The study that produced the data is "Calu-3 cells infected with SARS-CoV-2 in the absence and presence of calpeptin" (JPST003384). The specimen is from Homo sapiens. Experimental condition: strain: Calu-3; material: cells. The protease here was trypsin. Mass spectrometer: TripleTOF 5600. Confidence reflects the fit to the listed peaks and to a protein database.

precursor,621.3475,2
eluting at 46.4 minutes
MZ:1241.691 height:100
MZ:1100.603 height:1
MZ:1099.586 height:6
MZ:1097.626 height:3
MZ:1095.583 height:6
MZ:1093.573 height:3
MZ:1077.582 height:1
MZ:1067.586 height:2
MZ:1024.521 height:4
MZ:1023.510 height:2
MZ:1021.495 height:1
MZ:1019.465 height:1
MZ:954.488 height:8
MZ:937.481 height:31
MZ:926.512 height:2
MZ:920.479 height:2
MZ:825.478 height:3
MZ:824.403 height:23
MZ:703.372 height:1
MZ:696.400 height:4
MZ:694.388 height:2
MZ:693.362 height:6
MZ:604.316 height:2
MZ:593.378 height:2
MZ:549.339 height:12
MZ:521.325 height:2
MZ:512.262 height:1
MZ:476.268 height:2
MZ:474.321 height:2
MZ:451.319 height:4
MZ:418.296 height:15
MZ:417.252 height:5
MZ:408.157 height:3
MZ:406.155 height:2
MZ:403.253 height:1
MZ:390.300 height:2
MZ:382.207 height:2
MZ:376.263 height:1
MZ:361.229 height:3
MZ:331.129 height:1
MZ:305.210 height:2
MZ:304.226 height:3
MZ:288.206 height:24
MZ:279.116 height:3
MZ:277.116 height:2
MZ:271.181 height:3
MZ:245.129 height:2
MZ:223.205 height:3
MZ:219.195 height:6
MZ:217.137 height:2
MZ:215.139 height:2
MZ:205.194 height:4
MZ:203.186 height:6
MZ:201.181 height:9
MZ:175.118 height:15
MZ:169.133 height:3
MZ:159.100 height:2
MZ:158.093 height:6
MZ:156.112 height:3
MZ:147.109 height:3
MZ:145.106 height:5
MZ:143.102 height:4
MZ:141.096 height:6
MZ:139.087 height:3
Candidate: (itraq8)-LMFEELR (0.99)
Formula: C49[13C]7H92N13[15N]O15S | Theoretical neutral mass: 1240.6792 Da | Matched intensity: 57% | Backbone bonds with an ion: 6 of 6 | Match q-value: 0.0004 | Source protein: RNA-splicing ligase RtcB homolog (RTCB, Q9Y3I0) | Position in protein: 45-51 | Protein's organism: Homo sapiens | Observed mass: 1240.680 Da | Stretches of unproven order: none
What each peak is: 1241.691 p; 288.206 y2; 824.403 y6; 418.296 b1; 175.118 y1; 549.339 b2; 954.488 b5; 693.362 y5; 158.093 y1-NH3; 417.252 y3; 696.400 b3; 271.181 y2-NH3; 390.300 a1; 1067.586 b6